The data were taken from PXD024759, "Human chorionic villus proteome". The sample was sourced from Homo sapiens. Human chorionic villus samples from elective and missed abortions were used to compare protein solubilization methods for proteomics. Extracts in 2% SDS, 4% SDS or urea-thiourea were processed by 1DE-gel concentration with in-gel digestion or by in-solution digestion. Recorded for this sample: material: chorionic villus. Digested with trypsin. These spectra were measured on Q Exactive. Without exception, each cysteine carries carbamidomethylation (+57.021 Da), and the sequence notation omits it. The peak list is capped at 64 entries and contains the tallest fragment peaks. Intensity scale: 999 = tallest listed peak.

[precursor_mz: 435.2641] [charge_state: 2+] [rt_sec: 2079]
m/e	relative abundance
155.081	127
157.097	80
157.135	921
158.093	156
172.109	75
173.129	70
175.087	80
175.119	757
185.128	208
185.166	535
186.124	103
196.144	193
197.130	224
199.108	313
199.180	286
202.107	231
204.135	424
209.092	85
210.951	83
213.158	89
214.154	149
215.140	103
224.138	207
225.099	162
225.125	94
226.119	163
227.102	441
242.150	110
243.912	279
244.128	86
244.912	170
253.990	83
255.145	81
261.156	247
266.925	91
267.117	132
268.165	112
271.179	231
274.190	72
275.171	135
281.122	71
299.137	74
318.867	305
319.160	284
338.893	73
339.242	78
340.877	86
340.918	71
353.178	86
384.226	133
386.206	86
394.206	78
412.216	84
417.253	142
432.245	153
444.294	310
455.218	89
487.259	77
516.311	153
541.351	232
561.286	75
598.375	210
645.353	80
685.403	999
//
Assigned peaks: y1 +R at 175.119, y2 +V at 274.190, y4 +GL at 444.294, y5 +P at 541.351, y5(2+) at 271.179, y6 +G at 598.375, y7 +S at 685.403, b2 +AL at 185.128, y1-NH3 at 158.093, a2 at 157.135, PGL internal at 268.165, SGPG internal at 299.137
Candidate: ALSGPGLVR - 99%
Mods: none
Theoretical neutral mass: 868.5131 Da
Mass error: +0.7 ppm
Explained intensity: 35%
Bonds covered: 6 of 8
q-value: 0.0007
Precursor neutral mass: 868.514 Da
Residues whose order the peaks leave open: A1-L2, G6-L7